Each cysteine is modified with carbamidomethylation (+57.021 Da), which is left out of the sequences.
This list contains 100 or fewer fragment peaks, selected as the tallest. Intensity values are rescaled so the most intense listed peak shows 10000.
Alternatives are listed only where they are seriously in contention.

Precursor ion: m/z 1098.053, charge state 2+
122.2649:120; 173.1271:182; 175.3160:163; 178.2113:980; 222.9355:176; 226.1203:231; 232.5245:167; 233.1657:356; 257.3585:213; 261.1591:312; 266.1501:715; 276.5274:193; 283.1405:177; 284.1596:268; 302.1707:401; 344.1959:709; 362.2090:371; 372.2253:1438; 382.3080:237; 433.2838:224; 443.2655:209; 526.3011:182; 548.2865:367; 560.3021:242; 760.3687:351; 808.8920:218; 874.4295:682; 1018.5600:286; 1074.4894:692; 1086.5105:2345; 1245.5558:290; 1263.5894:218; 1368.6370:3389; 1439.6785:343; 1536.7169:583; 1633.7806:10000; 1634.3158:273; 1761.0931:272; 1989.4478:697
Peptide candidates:
  LFTVTPPAPGQPDGAADSTPQK (highly likely, 90%)
Formula: C97H151N25O33; Calculated monoisotopic mass: 2194.0906 Da; Explained intensity: 81%; Cleavages seen: 10 of 21; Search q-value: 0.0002; From protein: Myocardin-related transcription factor B isoform X1 (LOC113501128, A0A7E5WBB5); Protein positions: 573-594; Order not fixed by the main ion series: L1-F2, V4-T5, P9-Q11, P12-D13, G14-D17, S18-T19, P20-K22
Peak identities:
mz,ion
226.1203,QP internal
233.1657,a2
261.1591,b2
266.1501,PPA internal
283.1405,PGQ internal
284.1596,TVT-H2O internal
302.1707,TVT internal
344.1959,b3-H2O
362.2090,b3
372.2253,y3
443.2655,b4-H2O
548.2865,PPAPGQ internal
560.3021,y5
760.3687,y16-NH3++
808.8920,y17-NH3++
874.4295,y9
1086.5105,y11
1368.6370,y14
1439.6785,y15
1536.7169,y16
1633.7806,y17

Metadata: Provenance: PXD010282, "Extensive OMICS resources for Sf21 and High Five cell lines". Species in the dataset: Spodoptera frugiperda and Trichoplusia ni. Experimental condition: strain: High Five; material: cells; extract: tryptic peptides, high pH reversed-phase prefractionated; method: MaxQuant Andromeda peak list, HCD FTMS. Peptides were produced with trypsin as the protease. Fragment peaks have been charge-reduced to 1+ wherever their charge could be determined.